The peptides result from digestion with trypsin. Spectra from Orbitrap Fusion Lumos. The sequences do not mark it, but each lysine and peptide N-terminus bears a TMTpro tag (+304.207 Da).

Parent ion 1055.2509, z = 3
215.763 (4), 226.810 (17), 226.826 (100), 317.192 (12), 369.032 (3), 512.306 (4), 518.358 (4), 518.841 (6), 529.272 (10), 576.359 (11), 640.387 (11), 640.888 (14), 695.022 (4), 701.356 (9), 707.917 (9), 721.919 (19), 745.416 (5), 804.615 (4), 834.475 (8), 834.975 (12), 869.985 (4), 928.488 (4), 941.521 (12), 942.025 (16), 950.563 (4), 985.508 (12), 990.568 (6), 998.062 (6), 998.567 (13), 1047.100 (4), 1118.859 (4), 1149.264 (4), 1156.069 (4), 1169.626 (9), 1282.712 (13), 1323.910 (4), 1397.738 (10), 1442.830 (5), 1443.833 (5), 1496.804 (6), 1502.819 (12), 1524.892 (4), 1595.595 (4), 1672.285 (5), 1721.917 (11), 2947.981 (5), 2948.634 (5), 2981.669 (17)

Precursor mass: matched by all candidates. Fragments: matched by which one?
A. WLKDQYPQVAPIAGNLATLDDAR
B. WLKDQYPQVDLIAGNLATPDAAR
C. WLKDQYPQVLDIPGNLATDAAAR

Option B. How many b and y ions match? 9 for A, 18 for B and 12 for C.

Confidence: 99%
Matched peaks: 317.192 is y3, 529.272 is y5, 701.356 is y7, 928.488 is y9, 985.508 is y10, 1169.626 is y12, 1282.712 is y13, 1397.738 is y14, 1496.804 is y15, 1721.917 is y17, 518.841 is b3++, 576.359 is b4++, 640.387 is b5++, 1442.830 is b6, 721.919 is b6++, 834.475 is b8++, 941.521 is b10++, 998.062 is b11++, 640.888 is b5++ isotope, 834.975 is b8++ isotope, 942.025 is b10++ isotope, 998.567 is b11++ isotope, 1443.833 is b6 isotope